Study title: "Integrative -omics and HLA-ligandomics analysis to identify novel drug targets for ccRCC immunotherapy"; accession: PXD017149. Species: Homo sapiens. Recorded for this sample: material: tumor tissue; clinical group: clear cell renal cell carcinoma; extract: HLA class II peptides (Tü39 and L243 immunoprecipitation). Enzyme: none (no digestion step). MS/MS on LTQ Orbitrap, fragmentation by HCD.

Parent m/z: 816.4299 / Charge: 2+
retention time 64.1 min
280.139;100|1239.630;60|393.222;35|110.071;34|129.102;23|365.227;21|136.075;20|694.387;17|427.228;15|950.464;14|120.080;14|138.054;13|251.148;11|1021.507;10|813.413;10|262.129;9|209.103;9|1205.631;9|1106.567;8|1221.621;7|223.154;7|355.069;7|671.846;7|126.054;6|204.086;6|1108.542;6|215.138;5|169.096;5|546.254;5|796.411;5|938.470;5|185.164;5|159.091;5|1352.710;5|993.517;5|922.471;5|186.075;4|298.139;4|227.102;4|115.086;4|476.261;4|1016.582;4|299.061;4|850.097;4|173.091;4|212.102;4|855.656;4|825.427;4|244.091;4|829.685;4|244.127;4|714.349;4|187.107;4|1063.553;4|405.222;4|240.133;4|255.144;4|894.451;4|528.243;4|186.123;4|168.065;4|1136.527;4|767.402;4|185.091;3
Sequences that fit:
* AAHLPAEFTPAVHASL - strong, 90%
Modified residues: none; Molecular formula: C75H114N20O21; Error: -0.9 ppm; Matched intensity: 62%; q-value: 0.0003; Order not shown by the fragments: A1-H3, P5-T9, P10-A11, A14-L16
Fragment matches:
280.139	b3
1239.630	y12
393.222	b4
110.071	imm(H)
365.227	a4
694.387	y7
427.228	y4
120.080	imm(F)
251.148	int. HL
262.129	b3-H2O
209.103	int. AH
1205.631	b12
1106.567	b11
1221.621	y12-H2O
223.154	int. HL-CO
671.846	b13^2+
169.096	int. PA
546.254	int. PAEFT
938.470	b9
1352.710	y13
298.139	int. PAE
115.086	a2
476.261	int. PAVHA
405.222	int. PAVH